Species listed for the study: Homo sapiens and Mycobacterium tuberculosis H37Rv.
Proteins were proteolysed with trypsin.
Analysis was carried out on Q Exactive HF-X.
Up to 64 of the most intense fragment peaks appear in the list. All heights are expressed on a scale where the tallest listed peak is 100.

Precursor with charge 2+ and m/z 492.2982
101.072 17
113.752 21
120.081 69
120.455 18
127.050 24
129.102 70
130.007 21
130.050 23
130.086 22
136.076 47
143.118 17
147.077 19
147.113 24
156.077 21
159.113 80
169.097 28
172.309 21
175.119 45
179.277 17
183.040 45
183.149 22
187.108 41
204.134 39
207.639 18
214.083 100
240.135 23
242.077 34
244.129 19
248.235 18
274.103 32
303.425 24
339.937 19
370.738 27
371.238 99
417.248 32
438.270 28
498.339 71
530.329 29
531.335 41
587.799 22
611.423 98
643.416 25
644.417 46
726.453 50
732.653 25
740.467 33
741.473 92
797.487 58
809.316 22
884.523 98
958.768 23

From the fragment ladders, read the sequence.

The precursor has m/z 492.2982 and charge 2+, which gives a neutral mass of 982.582 Da.

Start at 19.018 (water plus a proton) and follow the y series from the C-terminus:
y1 175.119: +156.101 = R
y? 498.339: +323.220 = a stretch of undetermined residues
y? 611.423: +113.084 = L/I
y? 726.453: +115.030 = D
y? 797.487: +71.034 = A
y? 884.523: +87.036 = S
From the end of the y ladder to the whole peptide (MH+): 99.07 = V

Combined: VSADL<gap 323.220>R. These steps give only the mass of each gap. Mass does not tell L from I, so L stands for either.

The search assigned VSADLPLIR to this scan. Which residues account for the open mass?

323.220: PLI, 323.221 by calculation
Whole peptide: calculated 982.581 Da, measured 982.582.

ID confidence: confident
Fragment annotation:
- y1, 175.119
- y4, 498.339
- y5, 611.423
- y6, 726.453
- y7, 797.487
- y8, 884.523
- b2, 187.108
- b2-18, 169.097
- b3-18, 240.135
- a2, 159.113
- internal SAD, 274.103